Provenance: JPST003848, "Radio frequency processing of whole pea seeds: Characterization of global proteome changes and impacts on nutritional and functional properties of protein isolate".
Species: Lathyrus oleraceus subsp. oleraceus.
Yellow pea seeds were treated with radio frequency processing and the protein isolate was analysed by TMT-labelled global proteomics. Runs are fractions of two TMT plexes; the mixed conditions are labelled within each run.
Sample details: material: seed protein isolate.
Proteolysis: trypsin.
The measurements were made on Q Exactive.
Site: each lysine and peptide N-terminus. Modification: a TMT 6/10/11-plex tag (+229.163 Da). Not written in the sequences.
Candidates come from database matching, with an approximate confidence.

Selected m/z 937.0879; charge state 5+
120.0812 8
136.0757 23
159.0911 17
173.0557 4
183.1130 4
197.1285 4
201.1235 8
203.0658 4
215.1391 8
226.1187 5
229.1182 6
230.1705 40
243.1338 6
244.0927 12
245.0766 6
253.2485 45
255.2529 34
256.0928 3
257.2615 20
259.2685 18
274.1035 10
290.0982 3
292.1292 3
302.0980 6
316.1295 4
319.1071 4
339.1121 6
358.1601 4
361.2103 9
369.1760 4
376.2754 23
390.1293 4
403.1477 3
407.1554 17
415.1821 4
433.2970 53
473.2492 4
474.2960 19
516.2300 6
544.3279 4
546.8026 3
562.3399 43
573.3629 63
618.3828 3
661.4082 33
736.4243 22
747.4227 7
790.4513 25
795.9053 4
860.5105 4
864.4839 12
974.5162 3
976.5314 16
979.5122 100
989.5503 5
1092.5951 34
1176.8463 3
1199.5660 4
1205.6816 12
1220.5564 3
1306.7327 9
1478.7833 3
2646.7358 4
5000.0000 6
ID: MLVYQDLLTGDELLSDSYPYKEIENGM[Oxidation]LWEVEGK [probable]
Modified residues: oxidation on M27
Calculated mass: 4680.3839 Da
Precursor mass error: +4.1 ppm
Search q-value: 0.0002
Protein: Translationally-controlled tumor protein homolog (TCTP, P50906)
Residues: 1-34
Protein's organism: Pisum sativum
Precursor neutral mass: 4680.403 Da
Assignments: 136.08 (immonium Y), 159.09 (immonium W), 173.06 (GD internal), 183.11 (LS-H2O internal), 197.13 (LT-H2O internal), 201.12 (LS internal), 203.07 (SD internal), 215.14 (LT internal), 229.12 (DL internal), 230.17 (whole tag), 243.13 (EL internal), 244.09 (QD internal), 245.08 (DE internal), 256.09 (TGD-H2O internal), 274.10 (TGD internal), 290.10 (SDS internal), 292.13 (YQ internal), 302.10 (GDE internal), 316.13 (WE internal), 319.11 (NGM[Oxidation] internal), 358.16 (DEL internal), 361.21 (b1), 376.28 (y1), 403.15 (TGDE internal), 407.16 (YQD internal), 415.18 (GDEL internal), 433.30 (y2), 474.30 (b2), 544.33 (y3-H2O), 562.34 (y3), 573.36 (b3), 618.38 (PYK internal), 661.41 (y4), 736.42 (b4), 747.42 (PYKE internal), 790.45 (y5), 860.51 (PYKEI internal), 864.48 (b5), 976.53 (y6), 979.51 (b6), 989.55 (PYKEIE internal), 1092.60 (b7), 1205.68 (b8), 1306.73 (b9), 1478.78 (b11)